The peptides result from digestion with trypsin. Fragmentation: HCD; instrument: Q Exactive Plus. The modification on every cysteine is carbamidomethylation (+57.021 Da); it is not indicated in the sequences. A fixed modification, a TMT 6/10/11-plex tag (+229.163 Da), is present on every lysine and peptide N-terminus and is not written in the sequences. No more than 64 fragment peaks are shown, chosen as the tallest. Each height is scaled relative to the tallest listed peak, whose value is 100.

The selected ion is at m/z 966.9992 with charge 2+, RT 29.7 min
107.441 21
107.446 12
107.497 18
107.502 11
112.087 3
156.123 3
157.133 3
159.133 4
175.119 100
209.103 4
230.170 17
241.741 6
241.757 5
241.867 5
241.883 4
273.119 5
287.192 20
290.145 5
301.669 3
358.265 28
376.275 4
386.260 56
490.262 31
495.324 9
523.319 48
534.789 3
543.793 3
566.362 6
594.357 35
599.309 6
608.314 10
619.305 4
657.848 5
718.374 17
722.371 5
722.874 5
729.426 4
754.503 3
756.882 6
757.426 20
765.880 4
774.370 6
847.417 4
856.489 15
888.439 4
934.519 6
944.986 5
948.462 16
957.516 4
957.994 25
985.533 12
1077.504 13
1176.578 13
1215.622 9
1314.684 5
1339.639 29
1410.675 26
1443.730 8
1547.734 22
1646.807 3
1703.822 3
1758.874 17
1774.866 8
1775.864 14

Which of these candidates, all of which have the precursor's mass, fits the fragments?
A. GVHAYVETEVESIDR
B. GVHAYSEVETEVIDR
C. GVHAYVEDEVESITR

A; GVHAYVETEVESIDR. How many b and y ions does each candidate match? 30 for A, 15 for B and 17 for C.

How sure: 99%
Labelled peaks:
- 175.12: y1+
- 386.26: b2+
- 523.32: b3+
- 594.36: b4+
- 490.26: y4+
- 1339.64: y11+
- 358.27: a2+
- 1410.68: y12+
- 957.99: prec-H2O++
- 1547.73: y13+
- 287.19: b1+
- 757.43: b5+
- 718.37: y6+
- 1758.87: b14+
- 230.17: intact tag
- 948.46: y8+
- 856.49: b6+
- 1176.58: y10+
- 1077.50: y9+
- 985.53: b7+
- 608.31: b9++
- 1215.62: b9+
- 495.32: a3+
- 1443.73: b11+
- 599.31: b9-H2O++
- 756.88: b12-H2O++
- 566.36: a4+
- 774.37: y13++
- 657.85: b10++
- 722.87: b11++ iso1
- 290.15: y2+
- 1314.68: b10+
- 722.37: b11++
- 273.12: y2-NH3+
- 729.43: a5+
- 619.31: y5+
- 209.10: internal HA
- 847.42: y7+
- 765.88: b12++
- 1646.81: y14+
- 534.79: b8-H2O++
- 112.09: immonium R-NH3
- 543.79: b8++